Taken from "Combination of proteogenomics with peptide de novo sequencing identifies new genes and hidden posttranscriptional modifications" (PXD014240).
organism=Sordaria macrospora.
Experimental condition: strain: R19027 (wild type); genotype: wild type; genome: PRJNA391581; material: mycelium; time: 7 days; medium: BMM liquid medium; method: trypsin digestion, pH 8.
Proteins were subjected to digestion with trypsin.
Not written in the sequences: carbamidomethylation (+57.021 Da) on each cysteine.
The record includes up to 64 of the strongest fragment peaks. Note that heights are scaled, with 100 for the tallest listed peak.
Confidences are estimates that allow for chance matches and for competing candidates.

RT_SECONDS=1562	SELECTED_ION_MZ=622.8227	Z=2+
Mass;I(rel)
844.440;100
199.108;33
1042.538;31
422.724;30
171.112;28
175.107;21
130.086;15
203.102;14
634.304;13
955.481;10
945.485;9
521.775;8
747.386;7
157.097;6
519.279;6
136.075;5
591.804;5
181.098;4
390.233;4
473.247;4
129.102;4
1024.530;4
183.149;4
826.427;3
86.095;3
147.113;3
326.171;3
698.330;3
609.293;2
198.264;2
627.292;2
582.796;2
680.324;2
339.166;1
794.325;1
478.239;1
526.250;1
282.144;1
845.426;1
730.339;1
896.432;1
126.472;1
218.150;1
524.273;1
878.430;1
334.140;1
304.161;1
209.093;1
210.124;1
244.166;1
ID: TTPTPLDEATAK
Match probability: 99%
Mods: none
Elemental formula: C53H89N13O21
Share of listed intensity explained: 86%
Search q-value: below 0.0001
Protein's organism: Sordaria macrospora
Ion assignments: 147.11 -> y1+; 218.15 -> y2+; 390.23 -> y4+; 519.28 -> y5+; 634.30 -> y6+; 747.39 -> y7+; 844.44 -> y8+; 422.72 -> y8++; 945.49 -> y9+; 473.25 -> y9++; 1042.54 -> y10+; 521.78 -> y10++; 203.10 -> b2+; 129.10 -> y1-H2O+; 130.09 -> y1-NH3+; 826.43 -> y8-H2O+; 1024.53 -> y10-H2O+; 282.14 -> b3-H2O+; 175.11 -> a2+; 171.11 -> TP-CO internal; 181.10 -> TP-H2O internal; 199.11 -> TP internal; 326.17 -> PLD internal; 524.27 -> PTPLD internal; 526.25 -> PLDEA internal; 86.10 -> imm(L/I)